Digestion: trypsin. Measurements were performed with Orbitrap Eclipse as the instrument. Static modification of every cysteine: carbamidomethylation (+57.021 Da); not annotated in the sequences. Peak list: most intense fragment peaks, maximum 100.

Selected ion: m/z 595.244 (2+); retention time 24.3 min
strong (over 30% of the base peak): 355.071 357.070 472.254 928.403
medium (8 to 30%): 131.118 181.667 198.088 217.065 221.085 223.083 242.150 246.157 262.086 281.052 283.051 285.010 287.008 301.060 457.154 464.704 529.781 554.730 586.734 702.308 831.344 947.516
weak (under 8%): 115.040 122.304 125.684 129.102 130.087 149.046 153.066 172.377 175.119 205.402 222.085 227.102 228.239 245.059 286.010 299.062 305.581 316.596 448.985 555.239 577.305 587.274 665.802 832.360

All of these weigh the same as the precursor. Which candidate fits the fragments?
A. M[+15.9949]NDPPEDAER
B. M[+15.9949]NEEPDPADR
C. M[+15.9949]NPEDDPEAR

Option C: M[+15.9949]NPEDDPEAR.

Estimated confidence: 99%
Identified fragments:
175.12	y1
198.09	b2-CH4SO
245.06	b2-NH3
246.16	y2
262.09	b2
457.15	internal PEDD
464.70	y8 2+
472.25	y4
586.73	precursor-NH3 2+
587.27	y5
702.31	y6
831.34	y7
928.40	y8